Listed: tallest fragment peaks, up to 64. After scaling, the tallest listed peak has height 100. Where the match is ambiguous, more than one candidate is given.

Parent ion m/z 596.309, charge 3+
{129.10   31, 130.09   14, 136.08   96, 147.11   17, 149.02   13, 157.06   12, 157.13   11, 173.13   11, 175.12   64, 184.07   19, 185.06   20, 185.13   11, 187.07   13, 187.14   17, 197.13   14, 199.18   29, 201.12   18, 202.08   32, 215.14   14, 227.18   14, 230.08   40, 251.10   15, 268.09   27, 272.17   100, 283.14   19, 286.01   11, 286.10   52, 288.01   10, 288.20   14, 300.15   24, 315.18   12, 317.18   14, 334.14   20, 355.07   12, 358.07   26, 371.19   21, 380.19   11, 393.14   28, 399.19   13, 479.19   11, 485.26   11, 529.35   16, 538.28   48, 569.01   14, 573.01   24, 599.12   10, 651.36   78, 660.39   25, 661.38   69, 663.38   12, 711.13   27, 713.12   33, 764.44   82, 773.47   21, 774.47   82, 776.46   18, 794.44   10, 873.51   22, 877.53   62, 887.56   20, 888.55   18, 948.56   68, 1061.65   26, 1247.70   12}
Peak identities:
ion	m/z
y1	175.12
y2	272.17
y4	538.28
y5	651.36
y6	764.44
y7	877.53
y8	948.56
y9	1061.65
y11	1247.70
b2	230.08
b3	393.14
y5-18^2	317.18
a2	202.08
int. LA-28	157.13
int. LA	185.13
int. GE	187.07
int. LI-28	199.18
int. LI	227.18
int. GEL	300.15
int. FGE	334.14
int. GELA	371.19
int. LHE	380.19
immonium Y	136.08
Top hit: NDYFGELALILHEPR (confidence 99%)
Modified residues: none; Molecular formula: C82H123N21O24; Calculated mass: 1785.9050 Da; Share of listed intensity explained: 51%; Bonds covered: 11 of 14; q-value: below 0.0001; Source protein: Camp-dependent protein kinase regulatory chain,putative (G4LUC8); Position in protein: 279-293; Taxon: Schistosoma mansoni; Measured neutral mass: 1785.905 Da; Order taken from the database: N1-D2, G5-E6, H12-E13

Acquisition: Sample: Schistosoma mansoni. Recorded for this sample: material: male posterior third (back end); time: adult, 45 days after mouse infection; sex: male. Proteins were proteolysed with trypsin.